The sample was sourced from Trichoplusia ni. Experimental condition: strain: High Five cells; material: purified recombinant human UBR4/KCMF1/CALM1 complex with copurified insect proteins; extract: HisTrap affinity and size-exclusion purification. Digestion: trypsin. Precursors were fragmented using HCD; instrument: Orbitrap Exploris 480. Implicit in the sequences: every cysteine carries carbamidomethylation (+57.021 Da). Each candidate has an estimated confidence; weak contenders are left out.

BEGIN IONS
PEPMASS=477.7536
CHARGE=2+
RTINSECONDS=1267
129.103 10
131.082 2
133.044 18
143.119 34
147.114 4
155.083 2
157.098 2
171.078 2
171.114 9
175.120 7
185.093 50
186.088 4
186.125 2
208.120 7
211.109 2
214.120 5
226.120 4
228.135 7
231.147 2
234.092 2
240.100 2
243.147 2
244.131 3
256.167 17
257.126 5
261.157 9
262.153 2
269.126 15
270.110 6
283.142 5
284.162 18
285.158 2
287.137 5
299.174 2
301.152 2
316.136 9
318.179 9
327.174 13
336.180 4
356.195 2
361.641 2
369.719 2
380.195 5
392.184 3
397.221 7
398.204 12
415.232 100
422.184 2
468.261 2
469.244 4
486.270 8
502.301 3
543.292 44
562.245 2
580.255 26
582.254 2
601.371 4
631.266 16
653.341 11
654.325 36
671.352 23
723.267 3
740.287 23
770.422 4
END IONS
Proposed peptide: [+42.0106]-AAVQGAPGNK [99%]
PTMs: acetylation on the N-terminus | Monoisotopic mass: 953.4930 Da | Explained intensity: 70% | Protein: Cleavage and polyadenylation specificity factor subunit 5 (LOC113508922, A0A7E5X3X5) | Position in protein: 2-11
Fragment matches: [(129.103, "y1-H2O"), (143.119, "int. AV-CO"), (147.114, "y1"), (155.083, "int. PG"), (157.098, "a2"), (171.114, "int. AV"), (185.093, "b2"), (186.088, "int. QG"), (226.120, "int. GAP"), (228.135, "int. VQ"), (243.147, "y2-H2O"), (244.131, "y2-NH3"), (256.167, "a3"), (257.126, "int. QGA"), (261.157, "y2"), (269.126, "int. PGN"), (283.142, "int. GAPG"), (284.162, "b3"), (285.158, "int. VQG"), (299.174, "int. AVQ"), (301.152, "y3-NH3"), (318.179, "y3"), (336.180, "y7(2+)"), (356.195, "int. AVQG"), (397.221, "y4-H2O"), (398.204, "y4-NH3"), (415.232, "y4"), (469.244, "b5"), (486.270, "y5"), (543.292, "y6"), (654.325, "y7-NH3"), (671.352, "y7"), (770.422, "y8")]